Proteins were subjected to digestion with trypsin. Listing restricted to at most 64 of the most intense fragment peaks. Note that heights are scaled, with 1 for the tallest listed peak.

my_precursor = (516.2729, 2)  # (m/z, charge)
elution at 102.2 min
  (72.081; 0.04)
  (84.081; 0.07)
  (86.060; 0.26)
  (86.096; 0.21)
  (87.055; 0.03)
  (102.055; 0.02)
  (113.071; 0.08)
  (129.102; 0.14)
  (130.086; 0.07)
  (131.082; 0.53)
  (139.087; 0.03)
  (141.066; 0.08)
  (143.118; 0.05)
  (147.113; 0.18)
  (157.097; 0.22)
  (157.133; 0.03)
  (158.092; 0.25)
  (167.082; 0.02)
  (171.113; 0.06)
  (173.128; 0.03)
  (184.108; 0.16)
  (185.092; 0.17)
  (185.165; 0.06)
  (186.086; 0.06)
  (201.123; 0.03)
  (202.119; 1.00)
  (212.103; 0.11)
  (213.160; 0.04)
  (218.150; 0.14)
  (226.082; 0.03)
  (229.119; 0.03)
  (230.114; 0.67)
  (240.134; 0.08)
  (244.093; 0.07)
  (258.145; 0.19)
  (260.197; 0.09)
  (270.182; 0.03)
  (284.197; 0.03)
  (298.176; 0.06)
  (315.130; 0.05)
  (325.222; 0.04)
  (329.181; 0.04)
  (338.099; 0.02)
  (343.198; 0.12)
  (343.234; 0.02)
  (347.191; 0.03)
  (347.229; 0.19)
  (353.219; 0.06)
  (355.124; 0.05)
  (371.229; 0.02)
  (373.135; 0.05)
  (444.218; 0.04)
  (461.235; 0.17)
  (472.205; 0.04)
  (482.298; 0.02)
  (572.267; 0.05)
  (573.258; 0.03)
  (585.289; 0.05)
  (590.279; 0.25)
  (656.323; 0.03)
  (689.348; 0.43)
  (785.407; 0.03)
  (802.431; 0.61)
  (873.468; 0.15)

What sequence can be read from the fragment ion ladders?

Precursor m/z 516.2729, charge 2+, neutral mass 1030.531 Da.

y ions in order from the C-terminus, measured from water plus a proton (19.018):
y1 147.113: +128.095 = K
y2 218.150: +71.037 = A
y3 347.191: +129.041 = E
y4 461.235: +114.044 = N
y5 590.279: +129.044 = E
y6 689.348: +99.069 = V
y7 802.431: +113.083 = L/I
y8 873.468: +71.037 = A
Spacing between the final y ion and MH+: 158.07 = T with the terminal +57.02

Reading from the N-terminal end, the b series starts at a proton (1.007):
b2 230.114: +229.107 = tentatively Q + T, order unknown
b3 343.198: +113.084 = L/I

We match the spectrum to [+57.0215]-TALVENEAK, calculated mass 1030.529 Da. The ladders do not distinguish L from I.

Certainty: good
Assignments:
  147.113 y1
  218.150 y2
  347.191 y3
  461.235 y4
  590.279 y5
  689.348 y6
  802.431 y7
  873.468 y8
  230.114 b2
  343.198 b3
  129.102 y1-H2O
  130.086 y1-NH3
  201.123 y2-NH3
  329.181 y3-H2O
  572.267 y5-H2O
  573.258 y5-NH3
  785.407 y7-NH3
  212.103 b2-H2O
  131.082 a1
  202.119 a2
  185.165 int LV-CO
  213.160 int LV
  226.082 int EN-H2O
  229.119 int VE
  244.093 int EN
  284.197 int ALV
  315.130 int NEA
  355.124 int ENE-H2O
  373.135 int ENE
  472.205 int VENE
  72.081 imm V
  84.081 imm K-NH3
  86.096 imm L/I
  87.055 imm N
  102.055 imm E